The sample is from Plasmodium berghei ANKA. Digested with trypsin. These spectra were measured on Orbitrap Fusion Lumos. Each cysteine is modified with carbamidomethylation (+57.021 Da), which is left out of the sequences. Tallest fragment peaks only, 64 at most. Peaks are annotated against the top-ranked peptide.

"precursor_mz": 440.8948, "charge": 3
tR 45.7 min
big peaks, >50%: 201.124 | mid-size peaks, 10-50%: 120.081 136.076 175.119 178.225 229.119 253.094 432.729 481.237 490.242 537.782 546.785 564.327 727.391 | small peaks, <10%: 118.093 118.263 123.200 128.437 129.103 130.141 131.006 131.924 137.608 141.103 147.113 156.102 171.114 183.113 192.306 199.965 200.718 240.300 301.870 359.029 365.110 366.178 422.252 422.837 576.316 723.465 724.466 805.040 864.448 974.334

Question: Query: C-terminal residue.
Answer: Arginine, R.

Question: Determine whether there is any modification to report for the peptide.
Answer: No, nothing to report.

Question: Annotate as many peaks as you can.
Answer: 175.12 y1, 564.33 y4, 727.39 y5, 864.45 y6, 432.73 y6^2, 490.24 y7^2, 546.79 y8^2, 229.12 b2, 481.24 y7-H2O^2, 537.78 y8-H2O^2, 201.12 a2, 253.09 internal-DH, 366.18 internal-LDH, 120.08 immonium F, 136.08 immonium Y

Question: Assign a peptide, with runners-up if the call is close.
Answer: DILDHYNFKR (confidence 0.99)

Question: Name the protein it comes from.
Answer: Uncharacterized protein (PBANKA_0804700, A0A509ANA5), residues 133 to 142.

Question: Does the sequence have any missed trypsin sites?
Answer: n = 1; after K9.

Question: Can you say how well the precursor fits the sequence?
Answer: Taking 440.8947 as the calculated m/z, the error equals +0.3 ppm.